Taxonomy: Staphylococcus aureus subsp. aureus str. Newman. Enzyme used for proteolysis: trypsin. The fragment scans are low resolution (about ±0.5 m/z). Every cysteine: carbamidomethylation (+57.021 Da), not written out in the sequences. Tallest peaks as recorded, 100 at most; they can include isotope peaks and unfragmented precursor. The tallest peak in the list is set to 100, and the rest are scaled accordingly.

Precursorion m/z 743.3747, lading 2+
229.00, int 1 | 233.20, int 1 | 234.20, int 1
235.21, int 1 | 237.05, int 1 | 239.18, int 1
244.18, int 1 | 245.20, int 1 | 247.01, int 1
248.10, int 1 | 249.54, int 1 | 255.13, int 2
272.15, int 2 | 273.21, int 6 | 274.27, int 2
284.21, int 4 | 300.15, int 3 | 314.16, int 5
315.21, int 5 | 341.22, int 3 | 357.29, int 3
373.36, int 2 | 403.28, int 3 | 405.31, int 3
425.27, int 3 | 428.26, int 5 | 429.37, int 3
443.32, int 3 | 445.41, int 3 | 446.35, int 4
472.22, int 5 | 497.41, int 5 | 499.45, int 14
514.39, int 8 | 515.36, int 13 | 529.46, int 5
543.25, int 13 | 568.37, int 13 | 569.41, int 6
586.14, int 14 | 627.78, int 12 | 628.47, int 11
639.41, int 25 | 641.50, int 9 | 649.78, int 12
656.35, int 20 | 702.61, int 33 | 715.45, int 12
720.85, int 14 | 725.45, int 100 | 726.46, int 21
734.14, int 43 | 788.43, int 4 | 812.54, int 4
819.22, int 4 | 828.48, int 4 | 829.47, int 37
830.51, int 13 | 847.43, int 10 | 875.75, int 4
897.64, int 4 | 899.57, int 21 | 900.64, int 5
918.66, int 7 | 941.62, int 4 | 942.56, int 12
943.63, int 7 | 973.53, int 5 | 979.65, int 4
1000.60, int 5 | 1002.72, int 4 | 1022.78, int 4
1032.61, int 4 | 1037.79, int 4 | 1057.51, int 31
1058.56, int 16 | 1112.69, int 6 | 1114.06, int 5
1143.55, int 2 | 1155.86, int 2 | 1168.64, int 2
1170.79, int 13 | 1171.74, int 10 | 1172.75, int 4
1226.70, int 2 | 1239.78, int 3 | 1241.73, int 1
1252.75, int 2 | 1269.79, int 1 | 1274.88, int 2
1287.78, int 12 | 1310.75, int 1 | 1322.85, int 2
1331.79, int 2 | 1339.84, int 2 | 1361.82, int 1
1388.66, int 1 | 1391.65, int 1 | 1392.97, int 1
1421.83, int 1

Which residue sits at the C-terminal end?
The residue is lysine (K).

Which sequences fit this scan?
VVDGDTFIANQNGK(+8.01), 0.95

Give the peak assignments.
568.37 [y5], 639.41 [y6], 899.57 [y8], 1000.60 [y9], 1287.78 [y12], 314.16 [b3], 847.43 [b8], 918.66 [b9], 1032.61 [b10], 1331.79 [b13], 829.47 [b8-H2O], 1143.55 [b11-NH3], 734.14 [parent-H2O^2+], 830.51 [b8-H2O 13C]

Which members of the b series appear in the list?
b3, b8, b9, b10 and b13.

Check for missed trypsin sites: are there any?
Missed cleavages: none.

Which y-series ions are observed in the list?
y5, y6, y8, y9 and y12.